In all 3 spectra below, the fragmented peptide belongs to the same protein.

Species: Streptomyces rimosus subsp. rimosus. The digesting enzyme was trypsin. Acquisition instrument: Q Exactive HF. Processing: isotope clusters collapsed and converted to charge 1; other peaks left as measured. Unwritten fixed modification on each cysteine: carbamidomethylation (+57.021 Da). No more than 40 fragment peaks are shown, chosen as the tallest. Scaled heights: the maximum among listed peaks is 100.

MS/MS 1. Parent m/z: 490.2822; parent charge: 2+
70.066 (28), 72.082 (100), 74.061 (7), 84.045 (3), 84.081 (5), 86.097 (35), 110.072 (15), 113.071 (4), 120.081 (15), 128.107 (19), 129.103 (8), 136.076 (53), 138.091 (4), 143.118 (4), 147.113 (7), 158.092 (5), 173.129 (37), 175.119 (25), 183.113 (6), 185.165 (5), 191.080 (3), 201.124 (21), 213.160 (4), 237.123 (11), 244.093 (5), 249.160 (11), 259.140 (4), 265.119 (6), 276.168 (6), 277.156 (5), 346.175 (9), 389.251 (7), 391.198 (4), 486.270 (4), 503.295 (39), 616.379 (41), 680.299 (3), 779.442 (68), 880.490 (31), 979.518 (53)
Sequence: VTYLNLTR
Probability correct: 99%
Explained peaks:
175.119: y1
276.168: y2
389.251: y3
503.295: y4
616.379: y5
779.442: y6
880.490: y7
201.124: b2
158.092: y1-NH3
259.140: y2-NH3
486.270: y4-NH3
183.113: b2-H2O
346.175: b3-H2O
173.129: a2
237.123: internal TY-CO
249.160: internal YL-CO
265.119: internal TY
277.156: internal YL
391.198: internal YLN
72.082: imm(V)
74.061: imm(T)
86.097: imm(L/I)
136.076: imm(Y)

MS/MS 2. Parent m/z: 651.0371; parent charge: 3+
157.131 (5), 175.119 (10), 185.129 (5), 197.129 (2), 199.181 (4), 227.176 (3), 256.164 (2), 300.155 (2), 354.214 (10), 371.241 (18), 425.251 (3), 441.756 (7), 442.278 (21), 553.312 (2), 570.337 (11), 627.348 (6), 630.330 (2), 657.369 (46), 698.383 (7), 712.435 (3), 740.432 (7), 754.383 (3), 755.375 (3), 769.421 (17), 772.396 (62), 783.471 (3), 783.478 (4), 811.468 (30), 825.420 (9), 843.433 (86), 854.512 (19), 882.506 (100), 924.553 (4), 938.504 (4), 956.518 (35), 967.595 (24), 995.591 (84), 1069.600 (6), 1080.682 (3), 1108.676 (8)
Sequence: LLRDELAALLADSQAPVR
Probability correct: 99%
Explained peaks:
175.119: y1
371.241: y3
442.278: y4
570.337: y5
657.369: y6
772.396: y7
843.433: y8
956.518: y9
1069.600: y10
227.176: b2
627.348: b5
740.432: b6
811.468: b7
882.506: b8
441.756: b8++
995.591: b9
1108.676: b10
354.214: y3-NH3
425.251: y4-NH3
553.312: y5-NH3
754.383: y7-H2O
755.375: y7-NH3
825.420: y8-H2O
938.504: y9-H2O
199.181: a2
712.435: a6
783.471: a7
854.512: a8
967.595: a9
1080.682: a10
185.129: internal LA
197.129: internal PV
256.164: internal LAA
300.155: internal LAD

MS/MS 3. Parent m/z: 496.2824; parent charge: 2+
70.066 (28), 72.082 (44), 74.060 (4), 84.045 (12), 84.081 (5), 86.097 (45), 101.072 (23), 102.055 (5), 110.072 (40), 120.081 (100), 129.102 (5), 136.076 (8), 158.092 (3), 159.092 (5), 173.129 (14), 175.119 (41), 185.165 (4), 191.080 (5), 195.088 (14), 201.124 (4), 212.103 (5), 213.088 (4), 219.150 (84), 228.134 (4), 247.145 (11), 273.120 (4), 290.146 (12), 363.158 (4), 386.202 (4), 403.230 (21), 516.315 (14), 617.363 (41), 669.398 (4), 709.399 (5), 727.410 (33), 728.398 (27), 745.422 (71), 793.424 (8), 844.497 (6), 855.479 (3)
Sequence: FVQTLLDR
Probability correct: 99%
Explained peaks:
175.119: y1
290.146: y2
403.230: y3
516.315: y4
617.363: y5
745.422: y6
844.497: y7
247.145: b2
158.092: y1-NH3
273.120: y2-NH3
386.202: y3-NH3
727.410: y6-H2O
728.398: y6-NH3
219.150: a2
228.134: internal VQ
72.082: imm(V)
74.060: imm(T)
84.045: imm(Q-NH3)
86.097: imm(L/I)
101.072: imm(Q)
120.081: imm(F)

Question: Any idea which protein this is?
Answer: asparagine synthase (glutamine-hydrolyzing) (asnO2, A0ABY3YU25).

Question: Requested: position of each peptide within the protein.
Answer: VTYLNLTR (459-466), FVQTLLDR (467-474), LLRDELAALLADSQAPVR (548-565).

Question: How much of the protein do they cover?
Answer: 34 of 612 residues (6%).